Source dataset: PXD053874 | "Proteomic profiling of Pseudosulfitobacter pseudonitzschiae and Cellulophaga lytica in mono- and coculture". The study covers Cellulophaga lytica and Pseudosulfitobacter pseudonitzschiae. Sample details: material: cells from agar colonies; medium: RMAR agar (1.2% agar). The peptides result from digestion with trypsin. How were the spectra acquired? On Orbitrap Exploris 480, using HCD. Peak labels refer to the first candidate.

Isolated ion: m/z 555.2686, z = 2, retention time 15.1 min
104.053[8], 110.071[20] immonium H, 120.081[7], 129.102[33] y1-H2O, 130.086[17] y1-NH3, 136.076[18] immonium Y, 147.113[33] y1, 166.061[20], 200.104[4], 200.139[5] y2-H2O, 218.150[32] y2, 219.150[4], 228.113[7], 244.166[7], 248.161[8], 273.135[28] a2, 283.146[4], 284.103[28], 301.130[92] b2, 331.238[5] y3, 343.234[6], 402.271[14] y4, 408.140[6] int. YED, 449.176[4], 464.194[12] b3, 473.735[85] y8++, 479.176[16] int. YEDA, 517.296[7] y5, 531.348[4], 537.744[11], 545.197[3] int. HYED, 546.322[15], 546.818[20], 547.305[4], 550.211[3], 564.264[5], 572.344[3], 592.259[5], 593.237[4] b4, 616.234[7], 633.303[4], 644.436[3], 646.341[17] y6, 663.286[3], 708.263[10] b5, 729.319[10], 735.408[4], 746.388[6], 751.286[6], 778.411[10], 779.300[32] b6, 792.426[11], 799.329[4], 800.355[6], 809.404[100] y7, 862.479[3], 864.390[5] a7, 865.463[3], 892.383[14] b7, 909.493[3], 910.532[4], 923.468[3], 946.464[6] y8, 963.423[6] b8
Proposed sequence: YHYEDAIAK [0.99]
Modified residues: none; Chemical formula: C51H72N12O16; Monoisotopic mass: 1108.5189 Da; Intensity explained: 70%; Backbone bonds with an ion: 8 of 8; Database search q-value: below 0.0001; Measured neutral mass: 1108.523 Da